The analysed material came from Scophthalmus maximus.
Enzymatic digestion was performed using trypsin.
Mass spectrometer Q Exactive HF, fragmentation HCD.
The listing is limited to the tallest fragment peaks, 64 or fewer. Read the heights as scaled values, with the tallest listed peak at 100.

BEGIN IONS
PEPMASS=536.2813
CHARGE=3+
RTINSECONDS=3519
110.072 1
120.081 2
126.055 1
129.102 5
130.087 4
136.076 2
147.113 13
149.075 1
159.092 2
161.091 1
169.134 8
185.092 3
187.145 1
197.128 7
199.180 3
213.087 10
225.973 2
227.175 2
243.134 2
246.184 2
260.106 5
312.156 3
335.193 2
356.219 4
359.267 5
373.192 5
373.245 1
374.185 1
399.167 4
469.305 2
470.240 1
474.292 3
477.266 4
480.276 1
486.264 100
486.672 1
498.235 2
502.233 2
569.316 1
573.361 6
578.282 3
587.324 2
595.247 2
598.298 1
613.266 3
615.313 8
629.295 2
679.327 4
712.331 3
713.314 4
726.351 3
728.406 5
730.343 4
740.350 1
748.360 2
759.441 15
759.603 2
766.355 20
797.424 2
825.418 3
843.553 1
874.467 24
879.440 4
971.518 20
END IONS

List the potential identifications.
MQLLEIISTDQTSK
ID confidence: firm

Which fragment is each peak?
129.102 [y1-H2O]; 130.087 [y1-NH3]; 147.113 [y1]; 159.092 [y3-H2O^2]; 260.106 [b2]; 335.193 [y3]; 356.219 [int(LLE)]; 373.192 [b3]; 469.305 [int(LLEI)]; 578.282 [y5]; 587.324 [a5]; 598.298 [b5-NH3]; 615.313 [b5]; 679.327 [y6]; 728.406 [b6]; 748.360 [y7-H2O]; 766.355 [y7]; 879.440 [y8]
Further peaks fit a co-eluting peptide: VPDWVDLVK (2+), giving 197.128 [b2]; 312.156 [b3]; 359.267 [y3]; 474.292 [y4]; 498.235 [b4]; 573.361 [y5]; 712.331 [b6]; 759.441 [y6]; 825.418 [b7]; 874.467 [y7]; 971.518 [y8]